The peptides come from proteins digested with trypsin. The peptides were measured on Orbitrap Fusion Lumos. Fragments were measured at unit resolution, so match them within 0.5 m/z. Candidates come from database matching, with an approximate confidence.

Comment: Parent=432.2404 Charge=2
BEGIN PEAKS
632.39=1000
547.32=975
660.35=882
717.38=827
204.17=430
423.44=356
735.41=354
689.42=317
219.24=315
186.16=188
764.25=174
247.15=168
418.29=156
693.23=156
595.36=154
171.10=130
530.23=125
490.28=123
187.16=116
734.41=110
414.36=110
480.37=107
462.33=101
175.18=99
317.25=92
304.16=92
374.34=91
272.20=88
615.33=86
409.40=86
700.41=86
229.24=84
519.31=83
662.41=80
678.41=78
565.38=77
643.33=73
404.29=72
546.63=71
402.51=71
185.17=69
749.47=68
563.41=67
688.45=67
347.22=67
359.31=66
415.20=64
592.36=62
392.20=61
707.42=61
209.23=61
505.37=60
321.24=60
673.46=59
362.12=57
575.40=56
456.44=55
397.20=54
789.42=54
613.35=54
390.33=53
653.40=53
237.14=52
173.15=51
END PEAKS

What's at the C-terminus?
K (lysine).

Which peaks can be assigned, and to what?
204.17 = y2 +GK, 317.25 = y3 +L, 374.34 = y4 +G, 592.36 = y6 +FA, 707.42 = y7 +D, 272.20 = b2 +RD, 490.28 = b4 +FA, 547.32 = b5 +G, 660.35 = b6 +L, 717.38 = b7 +G, 186.16 = y2-H2O, 575.40 = y6-NH3, 530.23 = b5-NH3, 643.33 = b6-NH3, 700.41 = b7-NH3, 519.31 = a5, 423.44 = precursor-H2O++

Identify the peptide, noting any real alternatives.
* RDFAGLGK 0.99

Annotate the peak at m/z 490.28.
The m/z 490.28 peak is b4, meaning the first 4 residues (RDFA), charge 1+.